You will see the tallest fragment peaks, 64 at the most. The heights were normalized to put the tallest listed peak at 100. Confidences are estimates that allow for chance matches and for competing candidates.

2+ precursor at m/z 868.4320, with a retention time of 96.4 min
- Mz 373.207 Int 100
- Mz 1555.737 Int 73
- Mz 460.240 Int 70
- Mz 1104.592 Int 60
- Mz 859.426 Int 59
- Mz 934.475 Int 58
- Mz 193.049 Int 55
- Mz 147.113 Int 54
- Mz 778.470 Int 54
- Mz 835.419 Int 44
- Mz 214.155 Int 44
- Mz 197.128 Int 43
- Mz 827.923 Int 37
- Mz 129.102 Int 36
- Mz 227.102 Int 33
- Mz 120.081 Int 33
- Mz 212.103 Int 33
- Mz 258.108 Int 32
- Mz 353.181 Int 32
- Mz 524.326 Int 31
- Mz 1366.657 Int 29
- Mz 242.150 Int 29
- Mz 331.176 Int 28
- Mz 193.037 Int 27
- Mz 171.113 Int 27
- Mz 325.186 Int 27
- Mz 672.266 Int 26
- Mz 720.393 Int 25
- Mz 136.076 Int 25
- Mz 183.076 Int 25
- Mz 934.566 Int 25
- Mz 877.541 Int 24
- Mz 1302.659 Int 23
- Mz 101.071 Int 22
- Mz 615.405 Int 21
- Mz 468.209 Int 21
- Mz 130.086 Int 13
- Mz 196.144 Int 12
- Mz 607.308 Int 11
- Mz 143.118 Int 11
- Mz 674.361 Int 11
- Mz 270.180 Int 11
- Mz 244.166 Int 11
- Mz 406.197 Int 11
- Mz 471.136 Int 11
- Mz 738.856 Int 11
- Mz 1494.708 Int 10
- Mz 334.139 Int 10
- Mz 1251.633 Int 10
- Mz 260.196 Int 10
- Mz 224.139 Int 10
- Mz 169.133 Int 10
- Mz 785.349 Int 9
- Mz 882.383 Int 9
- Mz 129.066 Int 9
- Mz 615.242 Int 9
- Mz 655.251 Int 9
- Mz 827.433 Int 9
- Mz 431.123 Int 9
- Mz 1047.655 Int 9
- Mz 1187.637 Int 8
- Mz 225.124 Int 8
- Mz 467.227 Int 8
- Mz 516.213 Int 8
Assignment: QLQDM(ox)GLVDLFSPEK
Confidence in the match: confident
Modifications: oxidation on M5; Chemical formula: C76H122N18O26S; Calculated monoisotopic mass: 1734.8498 Da; Precursor error: -0.2 ppm; Intensity explained: 54%; Taxon: Homo sapiens; Measured neutral mass: 1734.849 Da; Order not fixed by the main ion series: Q1-L2, G6-V8, P13-E14
Marked peaks: {"101.071": "a1", "120.081": "immonium F", "129.102": "y1-H2O", "130.086": "y1-NH3", "143.118": "int. GL-CO", "147.113": "y1", "171.113": "int. GL", "214.155": "a2", "224.139": "b2-H2O", "225.124": "b2-NH3", "227.102": "int. PE", "242.150": "b2", "270.180": "int. GLV", "353.181": "b3-NH3", "373.207": "y3", "460.240": "y4", "467.227": "b4-H2O", "468.209": "b4-NH3", "607.308": "y5", "615.242": "b5-NH3", "672.266": "b6-NH3", "720.393": "y6", "738.856": "y13-H2O++", "785.349": "b7-NH3", "835.419": "y7", "859.426": "p-H2O++", "1104.592": "y10", "1187.637": "y11-CH4SO", "1251.633": "y11", "1302.659": "y12-CH4SO", "1366.657": "y12", "1494.708": "y13"}

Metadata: The sample was prepared from Homo sapiens. Sample details: extract: depleted plasma, basic reversed-phase peptide fraction; fraction: 8. Fragmentation = HCD.